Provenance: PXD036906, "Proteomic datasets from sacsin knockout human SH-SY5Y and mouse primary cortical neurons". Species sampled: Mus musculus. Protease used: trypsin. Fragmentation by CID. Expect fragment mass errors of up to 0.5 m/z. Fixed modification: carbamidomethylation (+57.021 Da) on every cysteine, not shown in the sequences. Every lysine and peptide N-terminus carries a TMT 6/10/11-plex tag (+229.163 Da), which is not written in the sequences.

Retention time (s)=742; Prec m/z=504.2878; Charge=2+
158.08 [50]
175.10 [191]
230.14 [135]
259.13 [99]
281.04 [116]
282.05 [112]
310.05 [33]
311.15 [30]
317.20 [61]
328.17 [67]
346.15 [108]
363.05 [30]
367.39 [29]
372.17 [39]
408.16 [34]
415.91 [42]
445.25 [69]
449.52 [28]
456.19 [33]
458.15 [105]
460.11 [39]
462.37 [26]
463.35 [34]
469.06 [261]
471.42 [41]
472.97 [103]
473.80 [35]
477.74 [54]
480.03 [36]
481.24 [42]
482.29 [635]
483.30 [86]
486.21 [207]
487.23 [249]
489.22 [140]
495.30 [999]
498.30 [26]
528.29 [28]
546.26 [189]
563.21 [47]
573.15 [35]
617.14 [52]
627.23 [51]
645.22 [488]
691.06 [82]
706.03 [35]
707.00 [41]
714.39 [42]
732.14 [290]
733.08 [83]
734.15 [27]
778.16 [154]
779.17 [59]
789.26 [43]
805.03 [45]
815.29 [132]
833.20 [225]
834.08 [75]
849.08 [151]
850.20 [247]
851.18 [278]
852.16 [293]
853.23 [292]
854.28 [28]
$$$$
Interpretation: SQTVSTR
Probability: 98%
Other possibilities: n/a
PTMs: only the fixed ones | Error: +0.0 ppm | Bonds covered: 6 of 6 | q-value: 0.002 | Observed mass: 1006.561 Da | Stretches of unproven order: none
Assignments:
175.10: y(1)
317.20: b(1)
346.15: y(6)^2+ or y(3)-NH3
363.05: y(3)
495.30: precursor-H2O^2+
528.29: b(3)-H2O
546.26: b(3)
563.21: y(5)
627.23: b(4)-H2O
645.22: b(4)
691.06: y(6)
714.39: b(5)-H2O
732.14: b(5)
733.08: b(5) isotope
815.29: b(6)-H2O
833.20: b(6)
834.08: b(6) isotope